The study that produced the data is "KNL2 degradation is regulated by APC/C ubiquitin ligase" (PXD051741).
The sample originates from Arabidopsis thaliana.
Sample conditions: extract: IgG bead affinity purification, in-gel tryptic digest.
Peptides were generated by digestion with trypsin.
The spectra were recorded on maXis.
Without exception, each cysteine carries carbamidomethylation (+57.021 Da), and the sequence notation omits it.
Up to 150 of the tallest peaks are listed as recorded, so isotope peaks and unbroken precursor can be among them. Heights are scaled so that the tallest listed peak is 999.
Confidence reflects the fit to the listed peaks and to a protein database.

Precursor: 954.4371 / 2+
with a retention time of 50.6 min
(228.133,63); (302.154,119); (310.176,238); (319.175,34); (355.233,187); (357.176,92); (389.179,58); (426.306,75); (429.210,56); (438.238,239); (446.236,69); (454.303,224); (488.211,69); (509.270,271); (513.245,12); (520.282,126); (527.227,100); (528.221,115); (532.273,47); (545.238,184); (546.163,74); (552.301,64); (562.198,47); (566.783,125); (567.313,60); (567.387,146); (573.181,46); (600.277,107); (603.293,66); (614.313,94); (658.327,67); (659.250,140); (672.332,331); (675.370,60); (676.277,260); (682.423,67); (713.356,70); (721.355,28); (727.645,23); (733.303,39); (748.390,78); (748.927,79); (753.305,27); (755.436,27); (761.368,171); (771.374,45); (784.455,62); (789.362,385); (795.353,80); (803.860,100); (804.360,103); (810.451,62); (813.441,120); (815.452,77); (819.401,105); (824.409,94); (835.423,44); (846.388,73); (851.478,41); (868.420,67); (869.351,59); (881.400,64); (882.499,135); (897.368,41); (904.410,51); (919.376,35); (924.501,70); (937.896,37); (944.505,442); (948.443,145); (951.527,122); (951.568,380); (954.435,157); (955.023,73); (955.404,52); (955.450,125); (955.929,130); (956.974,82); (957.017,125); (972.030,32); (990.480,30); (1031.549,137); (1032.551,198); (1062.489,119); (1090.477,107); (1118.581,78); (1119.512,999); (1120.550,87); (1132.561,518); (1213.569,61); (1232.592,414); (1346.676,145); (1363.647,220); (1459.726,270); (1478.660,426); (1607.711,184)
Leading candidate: GMIQDMLGNEFYAGAYK
Match confidence: very strong
Molecular formula: C85H126N20O26S2
Monoisotopic mass: 1906.8594 Da
Precursor error: +0.2 ppm
Cleavages seen: 12 of 16
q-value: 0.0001
Peak labels:
ion	m/z
b(3)	302.15
y(2)	310.18
IQD internal	357.18
y(4)	438.24
y(5)	509.27
b(5)-H2O	527.23
b(5)	545.24
b(6)-NH3	659.25
y(6)	672.33
b(6)	676.28
a(7)	761.37
b(7)	789.36
y(14)-NH3++	795.35
y(14)++	803.86
y(14)++ 13C	804.36
y(7)	819.40
b(8)	846.39
y(8)	948.44
parent++	954.44
y(9)	1062.49
y(10)	1119.51
y(11)	1232.59
y(12)	1363.65
y(13)	1478.66